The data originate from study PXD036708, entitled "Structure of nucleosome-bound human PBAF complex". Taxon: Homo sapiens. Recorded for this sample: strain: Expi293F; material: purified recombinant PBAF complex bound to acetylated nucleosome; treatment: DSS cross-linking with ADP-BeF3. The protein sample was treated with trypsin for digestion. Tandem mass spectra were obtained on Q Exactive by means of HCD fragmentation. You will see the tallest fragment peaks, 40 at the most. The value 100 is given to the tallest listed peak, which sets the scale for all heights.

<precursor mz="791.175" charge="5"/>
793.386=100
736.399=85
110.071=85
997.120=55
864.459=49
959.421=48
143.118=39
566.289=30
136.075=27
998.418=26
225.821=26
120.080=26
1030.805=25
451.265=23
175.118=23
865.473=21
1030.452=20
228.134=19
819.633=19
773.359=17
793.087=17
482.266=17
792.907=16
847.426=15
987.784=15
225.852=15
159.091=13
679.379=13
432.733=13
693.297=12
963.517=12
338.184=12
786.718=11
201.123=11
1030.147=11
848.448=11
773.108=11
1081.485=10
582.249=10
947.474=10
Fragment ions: 110.071 (immonium H), 120.080 (immonium F), 136.075 (immonium Y), 143.118 (a1), 175.118 (y1), 228.134 (internal VQ), 338.184 (y2), 432.733 (y7++), 451.265 (y3), 482.266 (y8++), 566.289 (y4), 582.249 (b4), 679.379 (y5), 693.297 (b10++), 736.399 (y6), 847.426 (y7-NH3), 864.459 (y7), 959.421 (b24+++), 963.517 (y8), 997.120 (b25+++), 1030.147 (b26+++), 1030.452 (b16-H2O++)
Assignment: [Carbamidomethyl]-IC[Carbamidomethyl]NHPYMFQHIEESFSEHLGFTGGIVQGLDLYR
Confidence in the match: outside chance
Close rivals: IC[Carbamidomethyl]NH[Carbamidomethyl]PYMFQHIEESFSEHLGFTGGIVQGLDLYR (outside chance)
Measured neutral mass: 3950.839 Da